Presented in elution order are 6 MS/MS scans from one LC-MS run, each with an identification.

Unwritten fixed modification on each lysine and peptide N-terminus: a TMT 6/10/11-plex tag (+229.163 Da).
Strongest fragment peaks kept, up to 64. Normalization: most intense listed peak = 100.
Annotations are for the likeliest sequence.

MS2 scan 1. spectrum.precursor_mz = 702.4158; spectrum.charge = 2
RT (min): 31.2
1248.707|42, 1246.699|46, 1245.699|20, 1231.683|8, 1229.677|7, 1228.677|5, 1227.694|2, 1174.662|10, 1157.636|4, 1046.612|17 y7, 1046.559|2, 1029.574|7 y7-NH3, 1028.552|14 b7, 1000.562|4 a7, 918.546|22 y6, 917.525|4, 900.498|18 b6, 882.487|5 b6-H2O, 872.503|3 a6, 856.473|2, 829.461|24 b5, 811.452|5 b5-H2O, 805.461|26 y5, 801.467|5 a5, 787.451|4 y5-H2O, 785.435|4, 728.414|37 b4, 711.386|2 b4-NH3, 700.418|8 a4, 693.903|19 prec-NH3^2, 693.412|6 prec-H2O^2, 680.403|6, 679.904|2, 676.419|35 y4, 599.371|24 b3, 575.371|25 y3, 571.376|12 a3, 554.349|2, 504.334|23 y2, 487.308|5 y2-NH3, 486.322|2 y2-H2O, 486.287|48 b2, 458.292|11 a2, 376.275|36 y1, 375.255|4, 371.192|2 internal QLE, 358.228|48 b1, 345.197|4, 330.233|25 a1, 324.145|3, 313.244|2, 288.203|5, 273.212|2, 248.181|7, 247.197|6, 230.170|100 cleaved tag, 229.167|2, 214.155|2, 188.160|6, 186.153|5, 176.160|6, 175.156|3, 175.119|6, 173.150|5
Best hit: QQLETAQK, probability 99%
Molecular formula: C55[13C]8H108N14[15N]2O19
Species: Drosophila melanogaster
Measured neutral mass: 1402.817 Da

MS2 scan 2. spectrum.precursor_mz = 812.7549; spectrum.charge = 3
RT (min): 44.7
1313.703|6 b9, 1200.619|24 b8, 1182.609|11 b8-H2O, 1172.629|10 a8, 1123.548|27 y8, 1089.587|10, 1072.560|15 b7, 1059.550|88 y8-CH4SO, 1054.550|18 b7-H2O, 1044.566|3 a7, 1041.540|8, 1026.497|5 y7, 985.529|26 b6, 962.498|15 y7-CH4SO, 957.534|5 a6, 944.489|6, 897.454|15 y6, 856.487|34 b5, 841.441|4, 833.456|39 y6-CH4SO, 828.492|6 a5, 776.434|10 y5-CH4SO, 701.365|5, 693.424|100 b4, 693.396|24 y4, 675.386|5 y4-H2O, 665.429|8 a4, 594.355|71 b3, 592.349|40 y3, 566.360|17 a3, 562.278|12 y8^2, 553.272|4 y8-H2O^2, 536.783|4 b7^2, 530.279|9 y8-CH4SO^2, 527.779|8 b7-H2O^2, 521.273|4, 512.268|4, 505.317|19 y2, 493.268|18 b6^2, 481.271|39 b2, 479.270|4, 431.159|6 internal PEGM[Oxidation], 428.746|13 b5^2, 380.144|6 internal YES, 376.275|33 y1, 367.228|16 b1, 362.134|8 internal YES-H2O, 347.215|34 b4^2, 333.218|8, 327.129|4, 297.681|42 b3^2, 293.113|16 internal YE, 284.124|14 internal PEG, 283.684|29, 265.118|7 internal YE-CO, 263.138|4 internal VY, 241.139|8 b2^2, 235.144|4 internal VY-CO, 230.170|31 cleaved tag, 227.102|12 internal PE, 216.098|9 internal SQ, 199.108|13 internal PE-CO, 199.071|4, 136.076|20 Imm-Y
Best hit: HNIVYESQLPEGM[Oxidation]TSEK, probability 99%
Molecular formula: C100[13C]8H172N24[15N]2O35S
Measured neutral mass: 2435.243 Da

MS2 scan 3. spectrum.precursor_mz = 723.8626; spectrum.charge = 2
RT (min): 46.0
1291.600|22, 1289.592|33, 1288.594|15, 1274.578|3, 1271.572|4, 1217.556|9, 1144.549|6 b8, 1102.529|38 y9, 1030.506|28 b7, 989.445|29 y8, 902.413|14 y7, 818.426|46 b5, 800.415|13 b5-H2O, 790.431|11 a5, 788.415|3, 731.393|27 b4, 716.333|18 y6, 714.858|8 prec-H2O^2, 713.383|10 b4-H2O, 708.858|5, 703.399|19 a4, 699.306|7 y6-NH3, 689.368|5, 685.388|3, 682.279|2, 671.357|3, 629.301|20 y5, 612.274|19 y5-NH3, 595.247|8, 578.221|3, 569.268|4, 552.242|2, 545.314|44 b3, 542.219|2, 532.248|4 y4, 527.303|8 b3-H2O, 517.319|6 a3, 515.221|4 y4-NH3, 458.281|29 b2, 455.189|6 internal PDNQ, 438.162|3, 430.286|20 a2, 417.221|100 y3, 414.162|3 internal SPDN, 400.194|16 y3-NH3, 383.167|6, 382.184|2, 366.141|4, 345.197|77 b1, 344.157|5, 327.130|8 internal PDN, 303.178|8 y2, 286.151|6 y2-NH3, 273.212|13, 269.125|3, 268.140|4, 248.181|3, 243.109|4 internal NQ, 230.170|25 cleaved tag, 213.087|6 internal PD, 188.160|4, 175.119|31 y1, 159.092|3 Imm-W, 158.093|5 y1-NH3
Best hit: DISWSPDNQR, probability 99%
Molecular formula: C59[13C]4H96N17[15N]O21
Measured neutral mass: 1445.711 Da

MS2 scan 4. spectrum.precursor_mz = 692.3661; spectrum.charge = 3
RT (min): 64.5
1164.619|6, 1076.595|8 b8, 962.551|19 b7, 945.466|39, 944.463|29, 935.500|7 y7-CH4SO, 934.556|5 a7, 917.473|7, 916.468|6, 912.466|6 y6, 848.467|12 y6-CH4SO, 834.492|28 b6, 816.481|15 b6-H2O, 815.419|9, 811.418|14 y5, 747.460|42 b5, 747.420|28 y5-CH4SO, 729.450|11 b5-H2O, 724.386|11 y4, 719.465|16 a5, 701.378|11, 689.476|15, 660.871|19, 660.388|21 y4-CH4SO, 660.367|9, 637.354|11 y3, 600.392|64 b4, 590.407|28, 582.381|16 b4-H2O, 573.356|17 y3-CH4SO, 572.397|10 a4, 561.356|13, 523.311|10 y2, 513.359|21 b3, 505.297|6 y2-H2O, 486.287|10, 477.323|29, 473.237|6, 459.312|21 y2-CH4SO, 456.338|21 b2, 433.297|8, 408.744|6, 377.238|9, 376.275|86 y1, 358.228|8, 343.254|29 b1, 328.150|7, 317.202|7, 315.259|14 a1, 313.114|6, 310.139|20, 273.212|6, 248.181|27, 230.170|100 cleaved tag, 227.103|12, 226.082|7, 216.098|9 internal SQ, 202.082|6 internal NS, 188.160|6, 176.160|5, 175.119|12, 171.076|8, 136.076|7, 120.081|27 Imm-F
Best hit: ILGSFSQNSTSSNM[Oxidation]K, probability 99%
Molecular formula: C82[13C]8H149N21[15N]2O30S
Species: Drosophila melanogaster
Measured neutral mass: 2074.076 Da

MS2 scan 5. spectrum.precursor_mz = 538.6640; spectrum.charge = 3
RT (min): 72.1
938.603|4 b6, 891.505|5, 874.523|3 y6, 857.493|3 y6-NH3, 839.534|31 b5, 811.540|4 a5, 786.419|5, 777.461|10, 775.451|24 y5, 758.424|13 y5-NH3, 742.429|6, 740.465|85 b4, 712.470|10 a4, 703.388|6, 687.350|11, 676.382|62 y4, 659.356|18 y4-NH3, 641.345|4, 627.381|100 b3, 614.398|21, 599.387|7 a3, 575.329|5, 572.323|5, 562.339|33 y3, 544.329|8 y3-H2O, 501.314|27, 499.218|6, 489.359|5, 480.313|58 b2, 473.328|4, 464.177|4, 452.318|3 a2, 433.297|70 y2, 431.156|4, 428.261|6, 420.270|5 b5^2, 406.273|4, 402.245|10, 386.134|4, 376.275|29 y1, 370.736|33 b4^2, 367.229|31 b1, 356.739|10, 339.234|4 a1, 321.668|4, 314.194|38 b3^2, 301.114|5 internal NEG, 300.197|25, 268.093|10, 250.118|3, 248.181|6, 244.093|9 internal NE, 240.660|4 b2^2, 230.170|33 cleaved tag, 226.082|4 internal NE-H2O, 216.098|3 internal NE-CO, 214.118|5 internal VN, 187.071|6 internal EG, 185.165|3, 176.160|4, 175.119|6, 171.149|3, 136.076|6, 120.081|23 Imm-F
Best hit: HLFLVVNEGK, probability 99%
Molecular formula: C70[13C]8H126N16[15N]2O18
Measured neutral mass: 1612.970 Da

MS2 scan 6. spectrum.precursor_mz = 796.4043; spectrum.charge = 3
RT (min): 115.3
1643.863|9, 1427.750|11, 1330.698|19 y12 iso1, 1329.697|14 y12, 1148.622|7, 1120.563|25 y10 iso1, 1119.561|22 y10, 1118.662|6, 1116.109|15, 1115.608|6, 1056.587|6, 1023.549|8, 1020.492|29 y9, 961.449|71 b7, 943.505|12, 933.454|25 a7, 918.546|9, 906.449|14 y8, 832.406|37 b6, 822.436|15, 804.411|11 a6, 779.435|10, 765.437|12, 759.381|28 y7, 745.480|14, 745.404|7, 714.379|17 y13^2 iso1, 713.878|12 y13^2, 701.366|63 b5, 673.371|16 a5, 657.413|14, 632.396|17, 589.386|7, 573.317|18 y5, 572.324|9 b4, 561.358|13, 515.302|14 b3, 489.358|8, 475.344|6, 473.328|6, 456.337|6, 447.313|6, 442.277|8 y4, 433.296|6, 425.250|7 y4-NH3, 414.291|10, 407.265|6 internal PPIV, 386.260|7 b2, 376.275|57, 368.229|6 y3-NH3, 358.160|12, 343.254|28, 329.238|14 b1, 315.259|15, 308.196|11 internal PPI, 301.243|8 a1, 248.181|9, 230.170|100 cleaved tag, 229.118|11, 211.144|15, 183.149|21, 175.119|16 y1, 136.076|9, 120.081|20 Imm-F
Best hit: VGEGEMEPPIVNFGEMGPIR, probability 99%
Molecular formula: C102[13C]4H168N25[15N]O32S2
Species: Drosophila melanogaster
Measured neutral mass: 2386.191 Da

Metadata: Sample species: Drosophila melanogaster. Thoraces (50 per sample) homogenised in 8 M urea, LysC/trypsin digestion, TMT 10-plex labelling, pooled, basic pH reverse-phase fractionation, acidic pH C18 nanoLC-MS/MS on Orbitrap Fusion, data-dependent HCD. Recorded for this sample: run type: fraction series; strain: w1118; material: thorax (skeletal muscle), male; mixed conditions: age 1 week and 8 weeks; fraction: 12. Peptides were generated by digestion with trypsin. Fragmentation by HCD; spectra measured on Orbitrap Fusion.